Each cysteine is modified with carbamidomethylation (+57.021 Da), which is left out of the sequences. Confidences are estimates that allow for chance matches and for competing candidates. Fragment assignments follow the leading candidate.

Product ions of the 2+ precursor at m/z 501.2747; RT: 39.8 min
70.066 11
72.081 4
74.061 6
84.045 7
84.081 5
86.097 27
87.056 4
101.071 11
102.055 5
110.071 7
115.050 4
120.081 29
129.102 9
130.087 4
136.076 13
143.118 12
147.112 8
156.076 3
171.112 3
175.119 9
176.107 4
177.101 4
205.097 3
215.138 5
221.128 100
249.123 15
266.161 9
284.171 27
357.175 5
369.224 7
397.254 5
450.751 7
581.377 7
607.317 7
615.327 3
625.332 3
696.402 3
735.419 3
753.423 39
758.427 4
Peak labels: a1 (74.061) | Imm-K-NH3 (84.081) | Imm-L/I (86.097) | Imm-H (110.071) | Imm-F (120.081) | y1-H2O (129.102) | y1-NH3 (130.087) | y1 (147.112) | internal FG-CO (177.101) | internal FG (205.097) | a2 (221.128) | b2 (249.123) | y2-H2O (266.161) | y2 (284.171) | internal GDAL (357.175) | y3 (397.254) | y8 2+ (450.751) | y5 (581.377) | y6 (696.402) | y7-H2O (735.419) | y7 (753.423)
Best candidate: TFGDALIHK
Estimated confidence: firm, 99%
Next best: nothing close
Theoretical neutral mass: 1000.5342 Da
Error: +0.7 ppm
Matched intensity: 73%
Residues the ladder does not order: A5-L6

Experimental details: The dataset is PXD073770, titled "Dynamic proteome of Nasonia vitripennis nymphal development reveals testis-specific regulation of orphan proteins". Species: Nasonia vitripennis. Proteolytic enzyme: trypsin. Source instrument: Q Exactive HF.